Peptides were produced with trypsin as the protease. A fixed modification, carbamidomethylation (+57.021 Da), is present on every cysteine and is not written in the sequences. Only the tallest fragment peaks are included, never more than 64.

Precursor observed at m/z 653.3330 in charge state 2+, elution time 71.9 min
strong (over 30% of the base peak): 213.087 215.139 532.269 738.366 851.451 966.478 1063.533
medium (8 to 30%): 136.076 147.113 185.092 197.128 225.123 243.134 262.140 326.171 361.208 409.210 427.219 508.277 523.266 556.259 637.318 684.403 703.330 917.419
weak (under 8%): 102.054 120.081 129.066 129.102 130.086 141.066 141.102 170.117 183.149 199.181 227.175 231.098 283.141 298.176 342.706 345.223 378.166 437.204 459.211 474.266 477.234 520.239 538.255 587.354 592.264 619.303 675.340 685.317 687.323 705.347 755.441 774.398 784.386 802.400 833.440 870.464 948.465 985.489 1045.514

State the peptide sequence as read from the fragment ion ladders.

The precursor ion (m/z 653.3330, charge 2+) has a neutral mass of 1304.651 Da.

Reading the y ions from the C-terminus, with water plus a proton (19.018) as the start:
y1 147.113: +128.095 = K
y2 262.140: +115.027 = D
y3 361.208: +99.068 = V
y4 508.277: +147.069 = F
y5 637.318: +129.041 = E
y6 738.366: +101.048 = T
y7 851.451: +113.085 = L/I
y8 966.478: +115.027 = D
y9 1063.533: +97.055 = P
Step from the last y ion to MH+: 242.13 = tentatively E + L/I, or K + N, order unknown

Partial sequence: [242.13 Da]PDLTEFVDK. Leu and Ile weigh the same, so both are written L.

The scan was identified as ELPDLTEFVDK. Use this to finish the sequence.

242.13: EL, 242.127 by calculation
Peptide mass: 1304.650 Da (calculated).

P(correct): 0.99
Marked peaks:
y1 147.113
y2 262.140
y3 361.208
y4 508.277
y5 637.318
y6 738.366
y7 851.451
y8 966.478
y9 1063.533
y9^2 532.269
b2 243.134
y1-18 129.102
y1-17 130.086
y5-18 619.303
y7-18 833.440
y8-18 948.465
y9-18 1045.514
y9-18^2 523.266
b2-18 225.123
b4-18 437.204
a1 102.054
a2 215.139
int. PD-28 185.092
int. PD 213.087
int. TE 231.098
int. LPD 326.171
int. TEF 378.166
int. PDLT 427.219
int. DLTE 459.211
int. TEFV 477.234
int. PDLTE 556.259
int. PDLTEF 703.330
F immonium 120.081
Probably mixed in: LLSVDPANYDDAPLEGIR (3+), giving b2 227.175, y3 345.223, y4 474.266, y5 587.354, y6 684.403, y7 755.441, y8 870.464, y9 985.489